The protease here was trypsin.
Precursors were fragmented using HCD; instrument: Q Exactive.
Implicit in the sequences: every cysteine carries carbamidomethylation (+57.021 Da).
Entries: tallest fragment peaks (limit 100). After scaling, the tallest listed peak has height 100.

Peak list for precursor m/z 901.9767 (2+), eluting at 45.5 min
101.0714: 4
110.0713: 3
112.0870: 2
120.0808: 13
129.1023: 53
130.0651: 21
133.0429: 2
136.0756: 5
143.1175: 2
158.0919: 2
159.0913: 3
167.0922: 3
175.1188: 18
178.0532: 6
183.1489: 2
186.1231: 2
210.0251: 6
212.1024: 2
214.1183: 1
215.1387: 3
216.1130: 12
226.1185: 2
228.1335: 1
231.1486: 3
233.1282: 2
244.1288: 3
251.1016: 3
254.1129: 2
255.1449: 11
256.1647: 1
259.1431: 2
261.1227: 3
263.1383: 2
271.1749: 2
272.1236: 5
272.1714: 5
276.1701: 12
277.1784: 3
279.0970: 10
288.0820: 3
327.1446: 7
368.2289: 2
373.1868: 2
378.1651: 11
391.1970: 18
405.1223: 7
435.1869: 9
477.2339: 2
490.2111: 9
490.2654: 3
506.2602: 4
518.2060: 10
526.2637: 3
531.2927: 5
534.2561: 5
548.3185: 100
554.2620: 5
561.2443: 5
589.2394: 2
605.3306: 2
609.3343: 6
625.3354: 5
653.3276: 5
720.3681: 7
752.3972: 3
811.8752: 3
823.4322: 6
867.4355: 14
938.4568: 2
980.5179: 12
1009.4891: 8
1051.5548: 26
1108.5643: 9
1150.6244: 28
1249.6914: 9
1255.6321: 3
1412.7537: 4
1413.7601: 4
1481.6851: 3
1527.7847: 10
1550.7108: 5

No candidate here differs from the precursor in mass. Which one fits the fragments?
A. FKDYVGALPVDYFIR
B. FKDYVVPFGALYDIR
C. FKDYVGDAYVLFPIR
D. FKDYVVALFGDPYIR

D, i.e. FKDYVVALFGDPYIR. How many b and y ions match? 9 for A, 11 for B, 9 for C and 17 for D.

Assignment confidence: secure, 99%
Annotation:
Imm-R-NH3: 112.09
Imm-F: 120.08
Imm-Y: 136.08
y1-NH3: 158.09
y1: 175.12
int PY-CO: 233.13
int KD: 244.13
int DY-CO: 251.10
b2-NH3: 259.14
int PY: 261.12
int YV: 263.14
y2-NH3: 271.17
b2: 276.17
int DY: 279.10
b3-H2O: 373.19
int DYV: 378.17
b3: 391.20
int DYVV: 477.23
int KDYV: 506.26
a4: 526.26
y4-NH3: 531.29
y4: 548.32
b4: 554.26
a5: 625.34
b5: 653.33
y6: 720.37
b6: 752.40
b7: 823.43
y7: 867.44
y8: 980.52
y9: 1051.55
y10: 1150.62
y11: 1249.69
b11: 1255.63
y12: 1412.75
y12 M+1: 1413.76
y13: 1527.78